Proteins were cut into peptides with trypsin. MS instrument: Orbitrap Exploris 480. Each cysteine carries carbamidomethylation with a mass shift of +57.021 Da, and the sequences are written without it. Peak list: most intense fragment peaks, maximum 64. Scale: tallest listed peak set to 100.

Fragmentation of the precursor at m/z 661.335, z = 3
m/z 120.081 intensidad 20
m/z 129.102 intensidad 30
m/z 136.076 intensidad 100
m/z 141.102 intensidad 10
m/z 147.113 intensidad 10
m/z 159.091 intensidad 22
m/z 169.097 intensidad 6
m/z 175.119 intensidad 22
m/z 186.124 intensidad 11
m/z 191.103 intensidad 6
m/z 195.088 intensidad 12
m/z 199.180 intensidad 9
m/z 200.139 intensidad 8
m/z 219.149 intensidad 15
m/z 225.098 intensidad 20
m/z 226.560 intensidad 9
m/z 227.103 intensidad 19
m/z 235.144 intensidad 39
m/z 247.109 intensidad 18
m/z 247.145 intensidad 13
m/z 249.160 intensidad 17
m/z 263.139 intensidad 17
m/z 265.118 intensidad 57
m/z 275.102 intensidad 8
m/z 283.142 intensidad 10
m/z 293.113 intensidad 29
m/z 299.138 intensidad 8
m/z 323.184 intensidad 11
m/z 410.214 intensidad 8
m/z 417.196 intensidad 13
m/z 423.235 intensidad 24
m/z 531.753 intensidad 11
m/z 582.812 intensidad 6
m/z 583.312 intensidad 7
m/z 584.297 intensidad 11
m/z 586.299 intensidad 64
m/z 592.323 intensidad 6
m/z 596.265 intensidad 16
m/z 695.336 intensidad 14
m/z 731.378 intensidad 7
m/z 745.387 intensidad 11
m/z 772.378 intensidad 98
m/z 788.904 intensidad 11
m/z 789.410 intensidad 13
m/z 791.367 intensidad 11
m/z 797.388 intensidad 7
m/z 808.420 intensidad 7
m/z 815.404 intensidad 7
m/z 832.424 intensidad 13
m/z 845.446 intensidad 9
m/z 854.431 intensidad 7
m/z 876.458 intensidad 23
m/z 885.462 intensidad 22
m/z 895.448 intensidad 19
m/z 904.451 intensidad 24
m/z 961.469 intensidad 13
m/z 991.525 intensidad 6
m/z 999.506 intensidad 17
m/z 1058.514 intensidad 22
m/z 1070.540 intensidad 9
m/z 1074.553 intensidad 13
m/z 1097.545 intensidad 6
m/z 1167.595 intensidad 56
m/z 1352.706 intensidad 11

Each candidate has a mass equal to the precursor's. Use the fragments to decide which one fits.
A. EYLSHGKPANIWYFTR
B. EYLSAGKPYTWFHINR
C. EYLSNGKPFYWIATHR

A; EYLSHGKPANIWYFTR. Matched ions (b and y): 17 for A, 6 for B and 6 for C.

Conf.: secure
Fragment annotation: 136.076 (imm(Y)), 772.378 (y5+), 586.299 (y4+), 265.118 (a2+), 1167.595 (y9+), 293.113 (b2+), 904.451 (b15++), 423.235 (y3+), 175.119 (y1+), 159.091 (imm(W)), 885.462 (y6+), 225.098 (internal SH), 120.081 (imm(F)), 999.506 (y7+), 789.410 (y13++ M+1), 195.088 (internal HG), 1352.706 (y11+), 323.184 (internal HGK), 745.387 (y12++), 584.297 (y9++), 186.124 (internal GK), 788.904 (y13++), 283.142 (internal PAN), 141.102 (internal PA-CO), 1070.540 (y8+), 845.446 (y14++), 410.214 (internal SHGK), 275.102 (b2-H2O+), 797.388 (b7-H2O+), 815.404 (b7+), 169.097 (internal PA), 1097.545 (b10+)